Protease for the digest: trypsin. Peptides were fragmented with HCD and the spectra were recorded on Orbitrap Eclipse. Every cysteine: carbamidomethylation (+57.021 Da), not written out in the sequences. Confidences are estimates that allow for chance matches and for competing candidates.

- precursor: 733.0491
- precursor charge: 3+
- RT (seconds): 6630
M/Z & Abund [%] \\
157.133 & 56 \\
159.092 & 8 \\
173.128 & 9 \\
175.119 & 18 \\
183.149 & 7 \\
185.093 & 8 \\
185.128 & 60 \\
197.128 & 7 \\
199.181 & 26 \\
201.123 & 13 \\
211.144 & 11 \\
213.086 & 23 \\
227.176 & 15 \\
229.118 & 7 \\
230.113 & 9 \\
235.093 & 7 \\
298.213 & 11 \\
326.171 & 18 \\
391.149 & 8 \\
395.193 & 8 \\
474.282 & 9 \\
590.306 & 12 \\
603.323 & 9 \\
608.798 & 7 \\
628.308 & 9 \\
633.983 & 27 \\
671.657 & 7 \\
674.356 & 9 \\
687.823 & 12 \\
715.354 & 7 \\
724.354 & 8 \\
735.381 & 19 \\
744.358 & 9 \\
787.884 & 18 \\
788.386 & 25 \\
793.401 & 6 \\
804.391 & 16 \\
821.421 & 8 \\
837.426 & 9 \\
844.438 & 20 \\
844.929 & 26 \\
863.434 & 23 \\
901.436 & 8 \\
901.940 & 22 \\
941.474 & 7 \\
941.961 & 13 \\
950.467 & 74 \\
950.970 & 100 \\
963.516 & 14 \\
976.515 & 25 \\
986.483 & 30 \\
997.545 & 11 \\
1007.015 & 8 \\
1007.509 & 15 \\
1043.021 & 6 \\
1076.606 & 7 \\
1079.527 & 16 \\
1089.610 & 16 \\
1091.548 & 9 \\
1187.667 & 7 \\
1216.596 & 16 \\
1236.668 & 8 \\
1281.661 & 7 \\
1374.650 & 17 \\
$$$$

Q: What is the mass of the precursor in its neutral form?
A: 2196.125 Da [(m/z − 1.00728) × 3].

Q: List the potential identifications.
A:
- ALLPDLSISAHQNYAEWLR (99%)

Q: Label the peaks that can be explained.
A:
* 157.13 = a(2)
* 159.09 = imm W
* 173.13 = int(LS-CO)
* 175.12 = y(1)
* 183.15 = int(LP-CO)
* 185.09 = int(PD-CO)
* 185.13 = b(2)
* 199.18 = int(LL-CO)
* 201.12 = int(LS)
* 211.14 = int(LP)
* 213.09 = int(PD)
* 227.18 = int(LL)
* 229.12 = int(DL)
* 298.21 = b(3)
* 326.17 = int(LPD)
* 474.28 = y(3)
* 603.32 = y(4)
* 608.80 = y(9)(2+)
* 633.98 = y(16)(3+)
* 674.36 = y(5)
* 687.82 = y(11)(2+)
* 735.38 = y(12)-H2O(2+)
* 787.88 = y(13)(2+)
* 788.39 = y(13)(2+) 13C
* 837.43 = y(6)
* 844.44 = y(14)(2+)
* 901.94 = y(15)(2+)
* 941.47 = y(16)-H2O(2+)
* 941.96 = y(16)-NH3(2+)
* 950.47 = y(16)(2+)
* 950.97 = y(16)(2+) 13C
* 1007.02 = y(17)(2+)
* 1007.51 = y(17)(2+) 13C
* 1079.53 = y(8)
* 1216.60 = y(9)
* 1374.65 = y(11)